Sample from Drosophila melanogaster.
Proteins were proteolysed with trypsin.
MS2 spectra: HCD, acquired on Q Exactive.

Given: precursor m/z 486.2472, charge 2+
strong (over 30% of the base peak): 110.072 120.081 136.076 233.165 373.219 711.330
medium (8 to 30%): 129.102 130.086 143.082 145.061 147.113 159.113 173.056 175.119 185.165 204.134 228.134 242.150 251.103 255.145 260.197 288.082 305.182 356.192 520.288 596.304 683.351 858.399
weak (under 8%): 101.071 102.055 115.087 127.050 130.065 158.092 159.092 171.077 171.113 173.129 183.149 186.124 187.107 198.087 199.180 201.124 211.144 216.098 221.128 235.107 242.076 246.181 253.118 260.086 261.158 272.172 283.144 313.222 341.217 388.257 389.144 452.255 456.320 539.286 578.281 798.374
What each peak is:
147.11: y(1) +K
204.13: y(2) +G
305.18: y(3) +T
452.26: y(4) +F
539.29: y(5) +S
596.30: y(6) +G
711.33: y(7) +D
858.40: y(8) +F
261.16: b(2) +IF
129.10: y(1)-H2O
130.09: y(1)-NH3
186.12: y(2)-H2O
187.11: y(2)-NH3
233.17: a(2)
242.08: internal-DGS-H2O
260.09: internal-DGS
120.08: immonium F
Top candidate: IFDGSFTGK
Estimated confidence: almost certain, 99%
PTMs: none; Chemical formula: C45H66N10O14; Monoisotopic mass: 970.4760 Da; Mass error: +4.0 ppm; Share of listed intensity explained: 43%; Cleavages seen: 8 of 8; Source protein: Ribosome biogenesis protein BRX1 homolog (CG11583, Q9VZE6); Protein positions: 235-243; Measured neutral mass: 970.480 Da